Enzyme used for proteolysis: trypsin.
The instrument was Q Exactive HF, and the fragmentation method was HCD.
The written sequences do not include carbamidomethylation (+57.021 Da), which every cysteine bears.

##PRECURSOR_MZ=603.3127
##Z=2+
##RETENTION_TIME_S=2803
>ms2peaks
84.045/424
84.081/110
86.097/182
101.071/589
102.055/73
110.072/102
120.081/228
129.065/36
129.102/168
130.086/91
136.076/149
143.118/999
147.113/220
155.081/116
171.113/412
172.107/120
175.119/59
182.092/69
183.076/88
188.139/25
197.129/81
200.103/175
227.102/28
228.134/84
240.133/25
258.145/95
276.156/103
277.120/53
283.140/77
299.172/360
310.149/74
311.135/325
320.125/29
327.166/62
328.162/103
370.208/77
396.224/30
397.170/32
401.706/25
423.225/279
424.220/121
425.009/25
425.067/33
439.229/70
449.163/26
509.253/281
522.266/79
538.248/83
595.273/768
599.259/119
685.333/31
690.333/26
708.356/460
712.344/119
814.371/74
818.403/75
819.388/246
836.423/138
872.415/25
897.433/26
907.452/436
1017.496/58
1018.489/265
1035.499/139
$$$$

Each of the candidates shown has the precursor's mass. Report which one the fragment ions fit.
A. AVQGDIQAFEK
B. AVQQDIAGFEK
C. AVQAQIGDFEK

Option C. For the b and y ions, the match counts are 7 for A, 7 for B and 11 for C.

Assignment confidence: 99%
Fragment matches: 143.118 [a2] | 595.273 [y5] | 101.071 [immonium Q] | 708.356 [y6] | 907.452 [y8] | 84.045 [immonium E-H2O] | 171.113 [b2] | 299.172 [b3] | 509.253 [y9-H2O 2+] | 423.225 [y3] | 1018.489 [y9-NH3] | 819.388 [y7-NH3] | 120.081 [immonium F] | 147.113 [y1] | 86.097 [immonium L/I] | 200.103 [int(QA)] | 129.102 [y1-H2O] | 836.423 [y7] | 172.107 [int(QA-CO)] | 84.081 [immonium K-NH3] | 276.156 [y2] | 328.162 [int(QAQ)] | 258.145 [y2-H2O] | 130.086 [y1-NH3] | 228.134 [int(VQ)] | 538.248 [y4] | 370.208 [b4] | 818.403 [y7-H2O] | 102.055 [immonium E] | 1017.496 [y9-H2O] | 277.120 [int(FE)] | 320.125 [int(GDF)] | 449.163 [int(GDFE)]